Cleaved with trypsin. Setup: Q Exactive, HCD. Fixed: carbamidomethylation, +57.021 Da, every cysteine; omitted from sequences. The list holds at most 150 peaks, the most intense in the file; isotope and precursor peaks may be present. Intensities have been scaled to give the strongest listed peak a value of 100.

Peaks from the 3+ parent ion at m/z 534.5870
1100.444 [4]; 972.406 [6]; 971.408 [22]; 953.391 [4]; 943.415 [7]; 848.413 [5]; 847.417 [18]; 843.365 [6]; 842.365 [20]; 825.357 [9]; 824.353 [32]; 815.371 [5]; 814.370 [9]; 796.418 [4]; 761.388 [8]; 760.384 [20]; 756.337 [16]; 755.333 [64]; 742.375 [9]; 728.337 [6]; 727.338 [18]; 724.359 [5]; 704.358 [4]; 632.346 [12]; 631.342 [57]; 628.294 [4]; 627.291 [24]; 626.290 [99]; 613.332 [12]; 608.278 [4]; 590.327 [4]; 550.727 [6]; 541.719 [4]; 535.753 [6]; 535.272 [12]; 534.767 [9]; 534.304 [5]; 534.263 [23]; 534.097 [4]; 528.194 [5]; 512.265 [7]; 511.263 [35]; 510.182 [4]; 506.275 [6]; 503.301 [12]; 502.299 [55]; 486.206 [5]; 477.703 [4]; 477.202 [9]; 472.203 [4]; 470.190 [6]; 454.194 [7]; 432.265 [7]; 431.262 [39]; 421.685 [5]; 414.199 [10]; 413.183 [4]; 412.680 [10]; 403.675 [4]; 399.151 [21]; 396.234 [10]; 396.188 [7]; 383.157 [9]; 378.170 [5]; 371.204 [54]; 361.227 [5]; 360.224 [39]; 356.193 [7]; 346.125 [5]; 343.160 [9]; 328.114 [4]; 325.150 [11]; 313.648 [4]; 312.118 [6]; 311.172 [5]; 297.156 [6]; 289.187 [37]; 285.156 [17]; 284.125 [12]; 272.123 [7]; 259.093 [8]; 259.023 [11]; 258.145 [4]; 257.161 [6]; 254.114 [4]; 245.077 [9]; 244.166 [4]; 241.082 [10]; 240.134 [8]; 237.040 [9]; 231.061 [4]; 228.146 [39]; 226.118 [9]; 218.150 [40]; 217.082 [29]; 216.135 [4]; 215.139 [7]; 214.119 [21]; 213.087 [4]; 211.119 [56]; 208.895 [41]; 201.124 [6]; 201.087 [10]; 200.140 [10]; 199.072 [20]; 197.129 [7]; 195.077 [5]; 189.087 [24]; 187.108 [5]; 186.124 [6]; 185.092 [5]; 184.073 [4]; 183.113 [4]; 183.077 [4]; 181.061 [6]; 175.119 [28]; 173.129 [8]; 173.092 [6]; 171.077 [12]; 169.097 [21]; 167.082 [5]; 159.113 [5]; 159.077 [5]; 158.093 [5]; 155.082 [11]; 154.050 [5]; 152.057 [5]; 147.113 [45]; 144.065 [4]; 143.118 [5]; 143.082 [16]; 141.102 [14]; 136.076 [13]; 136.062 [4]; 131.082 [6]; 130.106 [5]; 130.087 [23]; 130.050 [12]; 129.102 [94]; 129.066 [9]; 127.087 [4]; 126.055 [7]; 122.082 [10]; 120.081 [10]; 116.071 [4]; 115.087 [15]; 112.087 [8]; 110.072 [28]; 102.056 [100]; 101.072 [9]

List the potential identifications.
* ARPADDESEEAAAAAK 0.99

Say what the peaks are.
102.06 immonium E
626.29 b6+
129.10 y1-H2O+
755.33 b7+
631.34 y7+
211.12 b2-NH3+
502.30 y6+
147.11 y1+
218.15 y2+
228.15 b2+
431.26 y5+
360.22 y4+
289.19 y3+
511.26 b5+
824.35 b8-H2O+
217.08 internal ES
189.09 internal ES-CO
627.29 b6+ iso1
130.09 y1-NH3+
971.41 b9+
214.12 internal AAA
399.15 internal PADD
169.10 internal PA
760.38 y8+
842.37 b8+
199.07 internal ES-H2O
727.34 a7+
847.42 y9+
285.16 internal AAAA
143.08 internal AA
756.34 b7+ iso1
115.09 internal AA-CO
141.10 internal PA-CO
613.33 y7-H2O+
503.30 y6+ iso1
632.35 y7+ iso1
284.13 internal PAD
412.68 b8-H2O++
201.09 internal EA
241.08 internal EE-H2O
396.23 b4+
200.14 y2-H2O+
343.16 internal EAAA
825.36 b8-H2O+ iso1
814.37 a8+
477.20 b9-H2O++
742.38 y8-H2O+
245.08 internal DE
112.09 immonium R-NH3
761.39 y8+ iso1
259.09 internal EE
272.12 internal EAA
432.27 y5+ iso1
943.42 a9+
512.27 b5+ iso1
173.09 internal EA-CO
972.41 b9+ iso1
550.73 b10++
843.37 b8+ iso1
201.12 y2-NH3+
728.34 a7+ iso1
848.41 y9+ iso1
361.23 y4+ iso1
421.69 b8++
528.19 internal PADDE
346.13 internal ESE
378.17 b7++
486.21 b9++
815.37 a8+ iso1
130.11 y1-H2O+ iso1
328.11 internal ESE-H2O
477.70 b9-H2O++ iso1
183.08 internal EA-H2O
1100.44 b10+
608.28 b6-H2O+
254.11 internal EAA-H2O
541.72 b10-H2O++
953.39 b9-H2O+
231.06 internal DD
413.18 b8-H2O++ iso1
216.14 y5++
313.65 b6++
628.29 b6+ iso2

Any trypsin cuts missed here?
No missed sites.

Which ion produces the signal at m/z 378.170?
Peak at m/z 378.170, assigned b7++: the first 7 residues (ARPADDE), charge 2+.

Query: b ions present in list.
b2, b4, b5, b6, b7, b8, b9 and b10.

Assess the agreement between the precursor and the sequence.
Error in ppm: +3.9 (calculated m/z 534.5849).